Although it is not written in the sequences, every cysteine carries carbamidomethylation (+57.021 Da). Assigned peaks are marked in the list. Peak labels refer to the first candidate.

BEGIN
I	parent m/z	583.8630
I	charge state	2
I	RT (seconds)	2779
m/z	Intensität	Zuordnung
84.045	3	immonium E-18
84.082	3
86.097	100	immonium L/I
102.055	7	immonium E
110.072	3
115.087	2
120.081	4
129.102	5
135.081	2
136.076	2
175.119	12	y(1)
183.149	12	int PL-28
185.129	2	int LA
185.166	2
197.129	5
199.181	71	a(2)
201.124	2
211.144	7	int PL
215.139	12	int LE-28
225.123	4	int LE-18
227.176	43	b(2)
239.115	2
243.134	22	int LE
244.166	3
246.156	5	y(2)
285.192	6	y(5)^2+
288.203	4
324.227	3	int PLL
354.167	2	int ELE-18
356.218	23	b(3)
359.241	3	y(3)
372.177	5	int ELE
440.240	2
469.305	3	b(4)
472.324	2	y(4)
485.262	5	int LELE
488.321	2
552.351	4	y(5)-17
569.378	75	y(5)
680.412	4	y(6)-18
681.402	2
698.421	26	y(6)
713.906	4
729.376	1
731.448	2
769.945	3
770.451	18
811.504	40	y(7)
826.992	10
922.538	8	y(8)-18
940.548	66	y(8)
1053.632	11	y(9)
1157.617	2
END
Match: ILELEPLLAR - firm, 99%
Monoisotopic mass: 1165.7071 Da | Precursor mass error: +3.8 ppm | Intensity explained: 88% | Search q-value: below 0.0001 | Measured neutral mass: 1165.711 Da | Stretches of unproven order: none

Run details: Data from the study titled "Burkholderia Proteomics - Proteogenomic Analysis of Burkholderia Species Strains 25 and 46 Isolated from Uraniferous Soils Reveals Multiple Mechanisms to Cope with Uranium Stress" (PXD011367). The sample comes from Burkholderia sp. H5.7(2011). Conditions of this sample: strain: SRS-46; genome: SAMN08567954; material: cells; treatment: untreated (no uranium); dose: 0 µM uranium; time: 1 day; medium: 4 M medium with 0.04% yeast extract. Digestion protease: trypsin. Spectra were acquired on Q Exactive.